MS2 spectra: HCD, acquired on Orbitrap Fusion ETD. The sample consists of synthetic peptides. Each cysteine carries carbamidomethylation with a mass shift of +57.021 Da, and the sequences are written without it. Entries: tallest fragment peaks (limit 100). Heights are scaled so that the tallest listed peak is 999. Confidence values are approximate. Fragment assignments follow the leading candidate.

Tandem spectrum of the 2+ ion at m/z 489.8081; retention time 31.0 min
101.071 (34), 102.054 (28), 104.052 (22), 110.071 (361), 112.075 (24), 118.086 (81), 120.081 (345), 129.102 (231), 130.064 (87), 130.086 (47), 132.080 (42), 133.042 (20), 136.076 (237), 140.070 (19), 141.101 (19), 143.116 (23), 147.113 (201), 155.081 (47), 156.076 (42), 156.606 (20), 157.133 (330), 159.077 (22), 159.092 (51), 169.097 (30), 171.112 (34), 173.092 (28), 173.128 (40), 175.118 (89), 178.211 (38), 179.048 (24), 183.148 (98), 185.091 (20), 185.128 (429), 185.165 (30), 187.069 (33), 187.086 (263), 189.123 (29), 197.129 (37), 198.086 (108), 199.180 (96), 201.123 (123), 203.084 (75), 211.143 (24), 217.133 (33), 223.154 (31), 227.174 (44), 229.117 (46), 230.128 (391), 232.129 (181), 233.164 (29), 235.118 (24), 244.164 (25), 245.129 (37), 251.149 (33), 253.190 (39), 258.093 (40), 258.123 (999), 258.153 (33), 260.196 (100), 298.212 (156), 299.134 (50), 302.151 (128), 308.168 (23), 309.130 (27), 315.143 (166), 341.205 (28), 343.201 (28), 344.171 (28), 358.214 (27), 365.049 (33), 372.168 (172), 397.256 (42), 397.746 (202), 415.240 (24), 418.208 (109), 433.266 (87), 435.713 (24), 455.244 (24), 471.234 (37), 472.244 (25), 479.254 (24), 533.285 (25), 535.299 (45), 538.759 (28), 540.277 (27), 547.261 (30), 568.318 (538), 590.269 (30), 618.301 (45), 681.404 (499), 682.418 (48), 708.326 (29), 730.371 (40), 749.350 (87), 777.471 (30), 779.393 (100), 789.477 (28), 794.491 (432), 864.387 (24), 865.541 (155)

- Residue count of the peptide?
  9 residues in total.

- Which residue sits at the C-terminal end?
  Lysine, written K.

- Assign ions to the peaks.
  147.113,y1
260.196,y2
397.256,y3
568.318,y5
681.404,y6
341.205,y6++
794.491,y7
397.746,y7++
433.266,y8++
185.128,b2
298.212,b3
129.102,y1-H2O
130.086,y1-NH3
157.133,a2
309.130,int GNH
110.071,immonium H
682.418,y6 isotope

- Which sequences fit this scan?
  LALLGNHLK
Conf.: 99%

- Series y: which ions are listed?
  y1, y2, y3, y5, y6, y7 and y8.